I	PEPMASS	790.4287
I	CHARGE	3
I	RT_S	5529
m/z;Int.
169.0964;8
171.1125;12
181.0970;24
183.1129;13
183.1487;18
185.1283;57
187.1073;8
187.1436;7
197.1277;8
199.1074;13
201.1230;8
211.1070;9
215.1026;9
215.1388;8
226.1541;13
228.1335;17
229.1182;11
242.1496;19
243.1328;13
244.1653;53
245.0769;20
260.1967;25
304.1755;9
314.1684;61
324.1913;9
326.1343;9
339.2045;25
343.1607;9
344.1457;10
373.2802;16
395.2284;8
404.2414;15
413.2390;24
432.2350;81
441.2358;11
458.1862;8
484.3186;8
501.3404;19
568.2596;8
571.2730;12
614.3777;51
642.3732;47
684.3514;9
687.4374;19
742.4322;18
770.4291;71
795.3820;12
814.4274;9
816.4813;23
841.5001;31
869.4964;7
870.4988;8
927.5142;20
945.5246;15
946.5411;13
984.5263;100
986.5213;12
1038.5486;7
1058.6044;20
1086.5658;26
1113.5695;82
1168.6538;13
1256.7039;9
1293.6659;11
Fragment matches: {"260.1967": "y2", "373.2802": "y3", "187.1436": "y3^2", "501.3404": "y4", "687.4374": "y6", "816.4813": "y7", "945.5246": "y8", "1058.6044": "y9", "1256.7039": "y11", "304.1755": "b2", "432.2350": "b3", "642.3732": "b5", "770.4291": "b6", "869.4964": "b7", "984.5263": "b8", "1113.5695": "b9", "927.5142": "y8-18", "1293.6659": "b11-18", "404.2414": "a3", "614.3777": "a5", "742.4322": "a6", "841.5001": "a7", "169.0964": "internal-SV-18", "171.1125": "internal-PT-28", "181.0970": "internal-PT-18", "187.1073": "internal-SV", "197.1277": "internal-TL-18", "199.1074": "internal-PT", "215.1026": "internal-VD", "215.1388": "internal-TL", "228.1335": "internal-QV", "242.1496": "internal-IQ", "243.1328": "internal-LE", "245.0769": "internal-DE", "326.1343": "internal-VDE-18", "339.2045": "internal-QPI", "343.1607": "internal-QVD", "344.1457": "internal-VDE", "441.2358": "internal-EPTL"}
Peptide: RFQPIQVDEPTLEESVQILK (0.99)
Modifications: none
Theoretical neutral mass: 2368.2638 Da
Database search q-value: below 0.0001
Order not shown by the fragments: R1-F2, P4-I5, P10-T11, S15-V16, L19-K20
Further peaks fit a co-eluting peptide: AIEVLQLDEVNIPK/2 at m/z 790.95, with b2 185.1283, y2 244.1653, b3 314.1684, b4 413.2390, y7 814.4274, y10 1168.6538

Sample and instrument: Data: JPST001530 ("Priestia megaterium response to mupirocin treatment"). Derived from Priestia megaterium NBRC 15308 = ATCC 14581. Recorded for this sample: strain: NBRC 15308 (ATCC 14581). The peptides come from proteins digested with trypsin. Run on Q Exactive.